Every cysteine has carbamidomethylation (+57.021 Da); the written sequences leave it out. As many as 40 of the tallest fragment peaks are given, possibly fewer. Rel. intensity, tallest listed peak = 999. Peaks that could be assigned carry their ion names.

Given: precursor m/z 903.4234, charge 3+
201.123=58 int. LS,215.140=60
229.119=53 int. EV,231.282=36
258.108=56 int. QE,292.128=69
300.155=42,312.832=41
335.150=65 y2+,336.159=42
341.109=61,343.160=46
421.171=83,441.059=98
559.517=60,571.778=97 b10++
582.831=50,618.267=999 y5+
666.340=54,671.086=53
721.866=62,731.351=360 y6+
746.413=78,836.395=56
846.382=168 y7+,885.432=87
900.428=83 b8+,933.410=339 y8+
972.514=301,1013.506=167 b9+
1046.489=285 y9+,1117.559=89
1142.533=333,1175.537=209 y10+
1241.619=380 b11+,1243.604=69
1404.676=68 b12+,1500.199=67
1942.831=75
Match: ALGYHTQELEVYQ(+0.98)ELSDLPGECR
Confidence in the match: tentative
Competing matches: ALGYHTQELEVYQELSDLPGECR isolated at M+1 [tentative]
Species: Homo sapiens | Measured neutral mass: 2707.248 Da

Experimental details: Material from Homo sapiens was analysed. Conditions of this sample: run type: fraction series; strain: MHCC97H; material: cells; health: hepatocellular carcinoma; method: Q Exactive, data-dependent LC-MS/MS; fraction: fraction 2. Fragmentation technique: HCD.